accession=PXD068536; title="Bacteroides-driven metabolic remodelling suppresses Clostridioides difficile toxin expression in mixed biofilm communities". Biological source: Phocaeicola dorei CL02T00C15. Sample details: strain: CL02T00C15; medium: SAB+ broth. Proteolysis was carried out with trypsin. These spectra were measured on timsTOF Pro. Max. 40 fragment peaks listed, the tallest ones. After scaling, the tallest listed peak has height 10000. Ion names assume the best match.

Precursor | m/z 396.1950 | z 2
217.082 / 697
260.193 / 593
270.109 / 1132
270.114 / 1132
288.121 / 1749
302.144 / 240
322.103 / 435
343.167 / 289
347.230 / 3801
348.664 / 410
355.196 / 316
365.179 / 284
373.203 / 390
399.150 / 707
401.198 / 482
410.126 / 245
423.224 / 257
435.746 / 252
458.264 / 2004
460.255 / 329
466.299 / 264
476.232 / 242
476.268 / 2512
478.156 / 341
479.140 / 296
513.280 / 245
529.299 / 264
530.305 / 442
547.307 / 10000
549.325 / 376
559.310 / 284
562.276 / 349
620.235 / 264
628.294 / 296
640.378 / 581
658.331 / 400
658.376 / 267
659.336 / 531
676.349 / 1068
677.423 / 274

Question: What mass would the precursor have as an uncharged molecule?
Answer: 790.375 Da, calculated as (m/z − 1.00728) × 2.

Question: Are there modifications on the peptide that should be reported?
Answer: Nope.

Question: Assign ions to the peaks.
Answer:
  260.193 y(2)
  347.230 y(3)
  476.268 y(4)
  547.307 y(5)
  676.349 y(6)
  458.264 y(4)-18
  529.299 y(5)-18
  658.331 y(6)-18
  659.336 y(6)-17
  217.082 a(2)
  288.121 a(3)

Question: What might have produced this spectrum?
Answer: DEAESLK
Reliability: secure
Also possible: nothing close

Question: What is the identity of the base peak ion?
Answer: m/z 547.307 is assigned as y(5), that is, the last 5 residues (AESLK), charge 1+.

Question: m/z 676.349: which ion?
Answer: m/z 676.349 is due to y(6), that is, the last 6 residues (EAESLK), charge 1+.

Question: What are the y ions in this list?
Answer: y2, y3, y4, y5 and y6.

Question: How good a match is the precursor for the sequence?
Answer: The calculated m/z is 396.1927, so the error is +5.8 ppm.